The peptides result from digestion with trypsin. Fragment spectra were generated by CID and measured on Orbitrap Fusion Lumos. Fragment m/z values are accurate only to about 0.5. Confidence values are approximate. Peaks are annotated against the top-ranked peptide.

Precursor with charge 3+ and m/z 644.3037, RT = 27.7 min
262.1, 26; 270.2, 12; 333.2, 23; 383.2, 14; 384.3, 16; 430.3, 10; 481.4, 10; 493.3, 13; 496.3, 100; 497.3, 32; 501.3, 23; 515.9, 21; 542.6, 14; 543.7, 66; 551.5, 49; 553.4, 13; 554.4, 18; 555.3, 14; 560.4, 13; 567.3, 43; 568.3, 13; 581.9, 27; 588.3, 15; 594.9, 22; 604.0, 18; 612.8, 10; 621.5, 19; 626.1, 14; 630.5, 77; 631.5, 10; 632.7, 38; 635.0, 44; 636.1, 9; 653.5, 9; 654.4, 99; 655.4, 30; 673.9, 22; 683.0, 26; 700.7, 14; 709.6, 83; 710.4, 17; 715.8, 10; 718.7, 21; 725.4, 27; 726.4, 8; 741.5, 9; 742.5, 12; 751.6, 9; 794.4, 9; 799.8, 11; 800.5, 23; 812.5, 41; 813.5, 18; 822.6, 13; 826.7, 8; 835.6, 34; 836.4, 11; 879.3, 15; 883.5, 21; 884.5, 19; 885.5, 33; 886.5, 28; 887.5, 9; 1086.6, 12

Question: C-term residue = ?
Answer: Residue: arginine (R).

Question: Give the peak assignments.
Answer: 262.1 = y2 +SR | 333.2 = y3 +A | 496.3 = y4 +Y | 567.3 = y5 +A | 654.4 = y6 +S | 725.4 = y7 +A | 812.5 = y8 +S | 883.5 = y9 +A | 715.8 = y15²⁺ | 751.6 = y16²⁺ +A | 270.2 = b3 +AVV | 430.3 = b4 +C[+57.0215] | 501.3 = b5 +A | 588.3 = b6 +S | 481.4 = b10²⁺ | 560.4 = b12²⁺ +SA | 604.0 = b13²⁺ +S | 683.0 = b15²⁺ +AS | 799.8 = b17²⁺ +AY | 835.6 = b18²⁺ +A | 794.4 = y8-H2O | 551.5 = b12-H2O²⁺ | 630.5 = b14-H2O²⁺ | 709.6 = b16-H2O²⁺ | 497.3 = y4+i | 568.3 = y5+i | 655.4 = y6+i | 726.4 = y7+i | 813.5 = y8+i

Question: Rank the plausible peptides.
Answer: AVVC[+57.0215]ASTGNTSASASAYASR (prob. 99%)

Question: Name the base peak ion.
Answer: m/z 496.3 is due to y4, that is, the last 4 residues (YASR), charge 1+.

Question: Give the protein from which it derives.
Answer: Threonine synthase (H641_02028, U1FE72), residues 81 to 100; the same sequence is also encoded elsewhere (other genes: 1).

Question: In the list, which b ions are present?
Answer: b3, b4, b5, b6, b10, b12, b13, b15, b17 and b18.

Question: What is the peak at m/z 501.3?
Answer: At m/z 501.3 the ion is b5, which denotes the first 5 residues (AVVCA), charge 1+.